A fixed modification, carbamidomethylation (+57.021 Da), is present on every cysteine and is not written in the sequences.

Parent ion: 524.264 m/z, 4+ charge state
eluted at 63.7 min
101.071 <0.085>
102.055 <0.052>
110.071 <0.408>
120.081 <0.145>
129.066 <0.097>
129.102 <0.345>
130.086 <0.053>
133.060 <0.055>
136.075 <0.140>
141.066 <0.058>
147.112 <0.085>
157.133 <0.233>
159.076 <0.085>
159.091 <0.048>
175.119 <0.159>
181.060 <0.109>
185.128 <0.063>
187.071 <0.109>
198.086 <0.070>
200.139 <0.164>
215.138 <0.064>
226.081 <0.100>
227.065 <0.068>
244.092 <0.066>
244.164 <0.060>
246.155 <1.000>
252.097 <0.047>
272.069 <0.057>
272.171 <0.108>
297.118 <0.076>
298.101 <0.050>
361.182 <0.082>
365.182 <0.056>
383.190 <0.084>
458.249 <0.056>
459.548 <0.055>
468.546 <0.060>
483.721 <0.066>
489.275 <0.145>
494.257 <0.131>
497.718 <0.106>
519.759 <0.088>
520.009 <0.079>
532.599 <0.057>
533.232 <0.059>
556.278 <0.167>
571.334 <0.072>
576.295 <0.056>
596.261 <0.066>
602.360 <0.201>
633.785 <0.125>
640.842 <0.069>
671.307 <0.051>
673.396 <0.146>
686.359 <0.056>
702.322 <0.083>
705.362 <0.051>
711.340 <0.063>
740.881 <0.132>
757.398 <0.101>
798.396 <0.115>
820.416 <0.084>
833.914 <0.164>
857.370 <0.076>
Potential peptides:
1. QDAIADAEQRGEHALKDAR, 99%
Molecular formula: C85H140N30O32; Monoisotopic mass: 2093.0250 Da; Taxon: Homo sapiens; Neutral mass: 2093.027 Da
Matched peaks:
175.119: y1+
246.155: y2+
361.182: y3+
489.275: y4+
602.360: y5+
673.396: y6+
640.842: y11++
705.362: y12++
740.881: y13++
494.257: y13+++
798.396: y14++
532.599: y14+++
833.914: y15++
556.278: y15+++
244.092: b2+
226.081: b2-H2O+
227.065: b2-NH3+
297.118: b3-H2O+
298.101: b3-NH3+
596.261: b6-H2O+
633.785: b12-H2O++
702.322: b13-H2O++
101.071: a1+
519.759: p-H2O++++
520.009: p-NH3++++
157.133: internal AI-CO
159.076: internal DA-CO
185.128: internal AI
187.071: internal DA
102.055: immonium E
110.071: immonium H

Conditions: This sample is of Homo sapiens origin. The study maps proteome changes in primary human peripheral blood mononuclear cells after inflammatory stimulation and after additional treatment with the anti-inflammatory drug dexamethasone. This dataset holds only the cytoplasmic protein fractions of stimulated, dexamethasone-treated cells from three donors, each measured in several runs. Conditions of this sample: material: peripheral blood mononuclear cells; treatment: inflammatory stimulation plus dexamethasone; extract: cytoplasmic proteins. Fragmentation was done with HCD.